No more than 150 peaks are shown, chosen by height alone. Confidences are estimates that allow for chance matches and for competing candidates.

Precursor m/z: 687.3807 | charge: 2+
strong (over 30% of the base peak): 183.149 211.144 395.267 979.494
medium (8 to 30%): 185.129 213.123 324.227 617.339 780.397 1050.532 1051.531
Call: (+26.02)-ALIAAQYSGAQVR
ID confidence: tentative
Ions assigned: y_6 at 617.339, y_7 at 780.397, y_9 at 979.494, y_10 at 1050.532, b_2 at 211.144, b_3 at 324.227, b_4 at 395.267, a_2 at 183.149, internal IA at 185.129, y_10 iso1 at 1051.531

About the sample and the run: The sample derives from Homo sapiens. The study screens for proteins that interact with the proteasome in human HCT116 cells. Cells with an endogenous PSMD6-EGFP-3xFLAG knock-in and untagged wild-type cells were formaldehyde cross-linked, and proteasome complexes were affinity-purified with anti-FLAG beads for LC-MS/MS, with wild type as the background control. Conditions of this sample: strain: HCT116; material: cells; treatment: formaldehyde cross-linking 0.2%; extract: anti-FLAG pull-down, FLAG peptide elution. Proteolysis: trypsin. The mass spectrometer used was Q Exactive, with HCD as the fragmentation method.